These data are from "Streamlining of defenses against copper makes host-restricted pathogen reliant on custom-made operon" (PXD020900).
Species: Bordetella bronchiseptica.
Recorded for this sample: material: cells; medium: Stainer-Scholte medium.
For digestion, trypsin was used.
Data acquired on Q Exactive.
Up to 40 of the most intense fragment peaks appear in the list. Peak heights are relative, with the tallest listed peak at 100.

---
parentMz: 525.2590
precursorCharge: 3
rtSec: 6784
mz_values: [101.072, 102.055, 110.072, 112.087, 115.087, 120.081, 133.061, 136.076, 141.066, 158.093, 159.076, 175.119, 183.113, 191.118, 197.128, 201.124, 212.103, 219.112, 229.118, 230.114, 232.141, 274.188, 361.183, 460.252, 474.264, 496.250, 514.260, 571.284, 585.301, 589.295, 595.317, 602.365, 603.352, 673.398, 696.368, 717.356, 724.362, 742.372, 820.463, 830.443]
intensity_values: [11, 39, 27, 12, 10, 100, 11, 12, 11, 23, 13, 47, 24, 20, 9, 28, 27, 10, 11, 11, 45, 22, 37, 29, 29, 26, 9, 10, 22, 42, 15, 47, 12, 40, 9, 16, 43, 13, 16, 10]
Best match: FNLHTGDSIEGEVR
Estimated confidence: 90%
Modifications: none
Calculated mass: 1572.7532 Da
Bond coverage: 4 of 13
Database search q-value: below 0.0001
Species: Bordetella bronchiseptica
Residues the ladder does not order: F1-I9, G11-E12
Fragment assignments:
102.055 immonium E
110.072 immonium H
112.087 immonium R-NH3
120.081 immonium F
158.093 y1-NH3
175.119 y1
274.188 y2
460.252 y4
571.284 y5-H2O
589.295 y5
Looks chimeric with: ASAFAGAVLSR, 2+, precursor 525.29. Ions: b2 159.076, b3 230.114, y6 602.365, y7 673.398, y8 820.463